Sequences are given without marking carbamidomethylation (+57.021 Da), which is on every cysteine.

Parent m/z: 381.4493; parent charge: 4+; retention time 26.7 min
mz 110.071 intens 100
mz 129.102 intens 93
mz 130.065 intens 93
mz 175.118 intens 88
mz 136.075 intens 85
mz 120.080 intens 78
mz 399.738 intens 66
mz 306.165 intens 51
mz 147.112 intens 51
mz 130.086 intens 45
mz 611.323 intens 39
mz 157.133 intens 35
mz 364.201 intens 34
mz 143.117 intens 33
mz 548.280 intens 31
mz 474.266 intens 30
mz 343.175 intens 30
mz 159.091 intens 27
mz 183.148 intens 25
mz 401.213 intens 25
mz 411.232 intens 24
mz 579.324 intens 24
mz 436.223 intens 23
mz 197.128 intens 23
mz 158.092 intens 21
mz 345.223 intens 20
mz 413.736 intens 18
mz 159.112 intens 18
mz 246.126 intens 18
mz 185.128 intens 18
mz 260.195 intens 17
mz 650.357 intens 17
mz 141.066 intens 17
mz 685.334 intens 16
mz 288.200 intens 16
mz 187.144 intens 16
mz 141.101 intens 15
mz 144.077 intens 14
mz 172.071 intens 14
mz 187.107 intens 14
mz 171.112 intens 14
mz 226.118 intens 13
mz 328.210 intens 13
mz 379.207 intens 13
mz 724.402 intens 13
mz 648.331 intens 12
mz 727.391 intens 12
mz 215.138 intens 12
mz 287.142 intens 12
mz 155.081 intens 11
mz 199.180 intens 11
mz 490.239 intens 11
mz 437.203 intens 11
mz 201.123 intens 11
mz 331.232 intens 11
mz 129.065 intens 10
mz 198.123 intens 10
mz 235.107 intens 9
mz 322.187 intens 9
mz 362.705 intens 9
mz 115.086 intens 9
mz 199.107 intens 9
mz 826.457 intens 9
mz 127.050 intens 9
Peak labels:
imm H	110.071
y1-NH3	158.092
imm W	159.091
y1	175.118
b2-H2O	226.118
y5++	306.165
y3	345.223
y6++	362.705
y7++	411.232
y4	474.266
internal PLHEA	548.280
y5	611.323
y6	724.402
Possible sequences:
#1 DKNGWTPLHEAVR (prob. 99%)
Theoretical neutral mass: 1521.7688 Da | Error: -0.5 ppm | Matched intensity: 28% | Cleavages seen: 6 of 12 | From protein: Uncharacterized protein (PHATRDRAFT_49426, B7GAJ6) | Stretches of unproven order: D1-T6, A11-V12

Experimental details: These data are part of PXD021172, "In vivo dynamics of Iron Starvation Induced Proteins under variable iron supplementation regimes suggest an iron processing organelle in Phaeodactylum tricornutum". The biological material was derived from Phaeodactylum tricornutum. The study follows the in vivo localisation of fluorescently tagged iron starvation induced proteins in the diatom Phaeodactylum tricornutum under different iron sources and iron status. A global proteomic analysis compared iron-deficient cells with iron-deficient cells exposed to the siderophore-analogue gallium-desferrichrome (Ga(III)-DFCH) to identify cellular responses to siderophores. Cleavage enzyme: trypsin. The data come from Q Exactive Plus.